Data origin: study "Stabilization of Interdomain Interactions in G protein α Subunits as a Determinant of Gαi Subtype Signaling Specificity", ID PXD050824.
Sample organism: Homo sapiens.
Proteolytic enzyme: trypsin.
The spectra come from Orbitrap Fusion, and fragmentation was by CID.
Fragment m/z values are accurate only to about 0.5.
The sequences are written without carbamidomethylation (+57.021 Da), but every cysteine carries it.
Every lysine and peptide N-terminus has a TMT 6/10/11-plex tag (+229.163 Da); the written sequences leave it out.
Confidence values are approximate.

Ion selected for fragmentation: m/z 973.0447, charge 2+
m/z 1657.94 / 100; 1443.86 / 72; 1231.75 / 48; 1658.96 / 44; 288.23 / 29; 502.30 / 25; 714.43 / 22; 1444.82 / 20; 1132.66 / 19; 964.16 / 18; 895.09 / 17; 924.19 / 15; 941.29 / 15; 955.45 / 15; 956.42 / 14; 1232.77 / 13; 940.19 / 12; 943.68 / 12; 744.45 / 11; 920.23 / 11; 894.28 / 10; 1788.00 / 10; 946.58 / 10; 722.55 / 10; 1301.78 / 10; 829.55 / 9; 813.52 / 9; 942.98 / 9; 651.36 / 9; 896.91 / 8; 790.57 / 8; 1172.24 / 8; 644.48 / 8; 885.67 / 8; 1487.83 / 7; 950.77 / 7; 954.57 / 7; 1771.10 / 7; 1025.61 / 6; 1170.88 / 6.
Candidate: VEGEMKVPDVDIR
Probability: 99%
PTMs: only the fixed ones
Formula: C79[13C]8H147N19[15N]2O26S
Monoisotopic mass: 1944.0756 Da
Precursor error: -0.4 ppm
Share of listed intensity explained: 71%
Bond coverage: 8 of 12
Observed mass: 1944.075 Da
Residues whose order the peaks leave open: V1-E2, G3-E4, P8-D9, V10-D11
Identified fragments: y2+ (288.23), y4+ (502.30), y6+ (714.43), y7+ (813.52), y8+ (1170.88), y9+ (1301.78), y9++ (651.36), y11+ (1487.83), y11++ (744.45), b4+ (644.48), b6+ (1132.66), b7+ (1231.75), b9+ (1443.86), b9++ (722.55), b11+ (1657.94), b11++ (829.55), b12+ (1771.10), precursor-H2O++ (964.16), b7+ isotope (1232.77), b9+ isotope (1444.82), b11+ isotope (1658.96)